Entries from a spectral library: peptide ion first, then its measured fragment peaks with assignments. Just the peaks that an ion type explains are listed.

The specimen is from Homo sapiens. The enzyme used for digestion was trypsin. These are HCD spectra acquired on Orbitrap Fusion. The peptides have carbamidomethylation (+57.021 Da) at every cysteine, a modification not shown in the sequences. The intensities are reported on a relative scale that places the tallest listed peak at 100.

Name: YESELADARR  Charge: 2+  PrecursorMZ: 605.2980
136.075	76	Y immonium
175.118	56	y1
265.118	65	a2
293.112	48	b2
351.205	35	y6++
402.257	70	y3
459.242	100	y8++
571.292	32	y5-NH3
588.321	17	y5
596.290	33	prec-H2O++
684.376	23	y6-NH3
701.405	23	y6
808.331	19	b7
899.466	17	y8-H2O
900.452	54	y8-NH3
917.480	25	y8
1035.472	27	b9
Match probability: 0.98